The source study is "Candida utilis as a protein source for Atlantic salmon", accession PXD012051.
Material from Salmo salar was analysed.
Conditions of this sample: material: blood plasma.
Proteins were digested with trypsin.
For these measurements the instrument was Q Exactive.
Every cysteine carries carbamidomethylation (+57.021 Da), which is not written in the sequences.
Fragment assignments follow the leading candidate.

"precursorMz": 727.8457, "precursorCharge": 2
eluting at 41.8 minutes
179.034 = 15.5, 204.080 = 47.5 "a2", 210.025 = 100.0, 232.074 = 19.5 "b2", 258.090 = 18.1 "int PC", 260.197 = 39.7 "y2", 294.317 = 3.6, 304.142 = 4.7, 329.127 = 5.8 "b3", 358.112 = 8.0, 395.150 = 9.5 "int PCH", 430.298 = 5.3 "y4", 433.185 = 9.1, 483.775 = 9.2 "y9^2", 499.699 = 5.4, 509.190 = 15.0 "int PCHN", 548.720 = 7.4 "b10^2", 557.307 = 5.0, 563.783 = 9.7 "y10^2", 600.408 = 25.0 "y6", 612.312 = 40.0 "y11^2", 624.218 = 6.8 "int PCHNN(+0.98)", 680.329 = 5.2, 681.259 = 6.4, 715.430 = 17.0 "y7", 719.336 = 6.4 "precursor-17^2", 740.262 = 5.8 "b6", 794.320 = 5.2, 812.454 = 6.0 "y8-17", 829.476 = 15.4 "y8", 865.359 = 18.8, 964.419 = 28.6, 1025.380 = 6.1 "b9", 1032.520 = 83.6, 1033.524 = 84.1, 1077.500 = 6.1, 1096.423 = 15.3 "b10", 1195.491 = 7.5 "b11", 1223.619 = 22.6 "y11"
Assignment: CAPCHNN(+0.98)GLAVLK, very strong
PTMs: deamidation on N7
Elemental formula: C60H99N19O19S2
Calculated mass: 1453.6806 Da
Error: -2.6 ppm
Bonds covered: 9 of 12
Source protein: Complement component C8 beta chain (c8b, A0A1S3R506)
Observed mass: 1453.677 Da
Stretches of unproven order: C1-A2, G8-L9, L12-K13